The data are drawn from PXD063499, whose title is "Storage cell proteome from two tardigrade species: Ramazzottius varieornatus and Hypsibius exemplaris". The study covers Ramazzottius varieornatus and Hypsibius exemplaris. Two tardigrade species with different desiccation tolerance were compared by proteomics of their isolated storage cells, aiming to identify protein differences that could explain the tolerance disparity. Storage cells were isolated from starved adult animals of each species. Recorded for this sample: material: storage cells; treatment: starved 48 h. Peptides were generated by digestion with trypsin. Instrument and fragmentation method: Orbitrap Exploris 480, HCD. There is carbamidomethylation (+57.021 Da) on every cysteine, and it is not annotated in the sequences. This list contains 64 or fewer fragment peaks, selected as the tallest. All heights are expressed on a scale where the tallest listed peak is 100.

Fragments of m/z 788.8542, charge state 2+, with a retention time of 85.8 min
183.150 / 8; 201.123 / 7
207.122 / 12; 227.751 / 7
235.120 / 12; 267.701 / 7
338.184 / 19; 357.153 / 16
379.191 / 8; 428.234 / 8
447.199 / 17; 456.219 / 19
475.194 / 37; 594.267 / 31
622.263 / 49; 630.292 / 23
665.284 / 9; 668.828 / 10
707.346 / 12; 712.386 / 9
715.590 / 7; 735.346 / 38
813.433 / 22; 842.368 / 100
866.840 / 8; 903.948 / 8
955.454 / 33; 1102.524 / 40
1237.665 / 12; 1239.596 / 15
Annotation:
338.184 → y2 +YR
630.292 → y4 +YE
842.368 → y6 +PD
955.454 → y7 +I
1102.524 → y8 +F
1239.596 → y9 +H
668.828 → y10²⁺ +P
475.194 → b4
622.263 → b5 +F
735.346 → b6 +I
447.199 → a4
594.267 → a5
235.120 → int PH
Interpretation: (pyro)-QEPHFIPDYEYR [confident, 99%]
PTMs: cyclisation to pyroglutamate on the N-terminus; Mass error: -3.5 ppm; Cleavages seen: 7 of 11; Taxon: Ramazzottius varieornatus